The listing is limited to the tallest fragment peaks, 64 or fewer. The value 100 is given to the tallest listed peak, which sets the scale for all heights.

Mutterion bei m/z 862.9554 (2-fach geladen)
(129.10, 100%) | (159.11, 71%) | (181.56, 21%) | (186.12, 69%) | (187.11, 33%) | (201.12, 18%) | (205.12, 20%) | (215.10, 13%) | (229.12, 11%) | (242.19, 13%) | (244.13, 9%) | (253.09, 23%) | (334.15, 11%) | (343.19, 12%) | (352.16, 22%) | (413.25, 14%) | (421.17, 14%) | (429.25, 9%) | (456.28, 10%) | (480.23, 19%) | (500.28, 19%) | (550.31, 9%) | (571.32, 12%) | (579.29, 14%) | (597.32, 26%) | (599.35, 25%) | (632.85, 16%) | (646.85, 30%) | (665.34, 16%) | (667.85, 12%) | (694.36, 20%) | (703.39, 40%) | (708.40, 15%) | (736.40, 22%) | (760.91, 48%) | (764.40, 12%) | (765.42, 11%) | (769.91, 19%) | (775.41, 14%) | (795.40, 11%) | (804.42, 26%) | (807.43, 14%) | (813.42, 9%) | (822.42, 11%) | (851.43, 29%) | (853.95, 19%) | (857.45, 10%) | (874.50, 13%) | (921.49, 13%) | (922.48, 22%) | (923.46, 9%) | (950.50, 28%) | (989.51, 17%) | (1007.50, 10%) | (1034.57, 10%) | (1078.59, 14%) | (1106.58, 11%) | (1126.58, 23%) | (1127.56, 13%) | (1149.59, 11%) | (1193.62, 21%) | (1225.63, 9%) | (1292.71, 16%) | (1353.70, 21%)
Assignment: SVGKGAVHDVKDVLDSV
Est. probability: 0.90
Alternative assignments: none close
Modified residues: none; Elemental formula: C74H125N21O26; Calculated mass: 1723.9105 Da; Mass error: -8.2 ppm; Backbone bonds with an ion: 15 of 16; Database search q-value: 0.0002; Species: Homo sapiens; Stretches of unproven order: S1-V2
Peak annotations:
a2	159.11
internal GK	186.12
b2	187.11
internal LD-CO	201.12
y2	205.12
internal DV	215.10
internal LD	229.12
b3	244.13
internal HD	253.09
internal DVK	343.19
internal VHD	352.16
b5	429.25
internal KDVL	456.28
b6	500.28
b12 2+	597.32
b7	599.35
b13 2+	646.85
b14 2+	703.39
b8	736.40
b15 2+	760.91
y15 2+	769.91
y7	775.41
b16 2+	804.42
b9	851.43
parent-H2O 2+	853.95
y8-NH3	857.45
y8	874.50
b10	950.50
y9	989.51
b11	1078.59
y10	1126.58
b12	1193.62
y11	1225.63
b13	1292.71
y13	1353.70

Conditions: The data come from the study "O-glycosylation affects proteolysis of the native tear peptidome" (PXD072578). The biological material was derived from Homo sapiens. Recorded for this sample: material: tear fluid; extract: endogenous peptides (10 kDa filtrate). Enzyme: none (no digestion step). The spectra come from Orbitrap Eclipse, and fragmentation was by HCD.